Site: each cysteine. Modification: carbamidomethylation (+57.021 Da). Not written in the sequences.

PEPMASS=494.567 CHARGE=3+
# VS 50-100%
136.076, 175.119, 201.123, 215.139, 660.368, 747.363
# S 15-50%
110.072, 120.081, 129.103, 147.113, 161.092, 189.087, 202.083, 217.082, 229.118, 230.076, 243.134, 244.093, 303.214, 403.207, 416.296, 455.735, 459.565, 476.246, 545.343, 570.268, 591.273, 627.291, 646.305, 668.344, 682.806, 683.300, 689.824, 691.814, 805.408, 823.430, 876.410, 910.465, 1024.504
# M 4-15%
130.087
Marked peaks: y1 (175.119), y2 (303.214), y3 (416.296), y4 (545.343), y5 (660.368), y6 (823.430), y7 (910.465), y7^2+ (455.735), y8 (1024.504), y9^2+ (570.268), y10^2+ (627.291), y11^2+ (691.814), b2 (229.118), y11-H2O^2+ (682.806), y11-NH3^2+ (683.300), a2 (201.123), internal NS (202.083), internal EL-CO (215.139), internal ND (230.076), internal EL (243.134), internal EN (244.093), Y immonium (136.076)
Candidates:
- VENDNSYDELKR (confident, 99%)
Intensity explained: 62% | Bond coverage: 11 of 11 | From protein: Proteasome activator complex subunit 4 (PSME4, Q14997) | Location: 1609-1620 | Observed mass: 1480.679 Da | Residues the ladder does not order: none

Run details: The sample material stems from Homo sapiens. Recorded for this sample: run type: fraction series; strain: Hep3B; material: cells; health: hepatocellular carcinoma; method: Q Exactive, data-dependent LC-MS/MS; fraction: fraction 14. Spectra were acquired by HCD fragmentation.